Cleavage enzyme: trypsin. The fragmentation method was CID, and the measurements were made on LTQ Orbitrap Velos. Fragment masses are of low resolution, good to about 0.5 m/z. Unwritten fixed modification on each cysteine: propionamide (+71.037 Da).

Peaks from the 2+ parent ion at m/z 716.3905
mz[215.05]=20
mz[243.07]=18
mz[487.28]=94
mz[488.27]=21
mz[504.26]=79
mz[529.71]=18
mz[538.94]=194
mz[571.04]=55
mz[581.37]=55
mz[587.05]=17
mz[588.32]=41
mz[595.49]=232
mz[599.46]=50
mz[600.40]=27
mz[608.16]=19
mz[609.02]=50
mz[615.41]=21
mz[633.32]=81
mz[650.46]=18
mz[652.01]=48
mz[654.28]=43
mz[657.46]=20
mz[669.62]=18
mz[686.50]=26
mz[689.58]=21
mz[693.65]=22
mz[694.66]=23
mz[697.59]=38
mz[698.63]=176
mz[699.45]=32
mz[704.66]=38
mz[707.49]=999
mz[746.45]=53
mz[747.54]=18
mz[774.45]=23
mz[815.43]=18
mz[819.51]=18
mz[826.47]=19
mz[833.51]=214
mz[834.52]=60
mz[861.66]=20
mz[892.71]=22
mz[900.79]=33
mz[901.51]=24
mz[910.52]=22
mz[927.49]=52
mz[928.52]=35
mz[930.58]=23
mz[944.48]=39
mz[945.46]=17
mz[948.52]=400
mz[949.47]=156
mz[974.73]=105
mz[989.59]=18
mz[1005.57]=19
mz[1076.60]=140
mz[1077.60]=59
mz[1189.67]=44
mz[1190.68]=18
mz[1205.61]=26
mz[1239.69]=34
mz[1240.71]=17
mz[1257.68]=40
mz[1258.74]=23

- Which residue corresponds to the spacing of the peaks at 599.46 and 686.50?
  The match is serine (S): gap 87.04, residue mass 87.03.

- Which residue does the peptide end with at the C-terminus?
  Arginine (R).

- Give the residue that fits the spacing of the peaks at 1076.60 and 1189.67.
  Taking the difference yields 113.07, in agreement with leucine or isoleucine (L/I), residue mass 113.08.

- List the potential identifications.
  EIIKDSIETIDR (prob. 0.99)

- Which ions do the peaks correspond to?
  487.28 y4-NH3 | 488.27 y4-NH3 M+1 | 504.26 y4 | 538.94 y9 2+ | 581.37 b5-H2O | 595.49 y10 2+ | 599.46 b5 | 615.41 y5-H2O | 633.32 y5 | 652.01 y11 2+ | 686.50 b6 | 707.49 prec-H2O 2+ | 746.45 y6 | 747.54 y6 M+1 | 815.43 y7-H2O | 833.51 y7 | 834.52 y7 M+1 | 910.52 b8-H2O | 928.52 b8 | 930.58 y8-H2O | 948.52 y8 | 949.47 y8 M+1 | 1076.60 y9 | 1077.60 y9 M+1 | 1189.67 y10 | 1190.68 y10 M+1 | 1239.69 b11-H2O | 1257.68 b11 | 1258.74 b11 M+1

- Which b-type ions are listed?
  b5, b6, b8 and b11.

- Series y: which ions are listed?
  y4, y5, y6, y7, y8, y9, y10 and y11.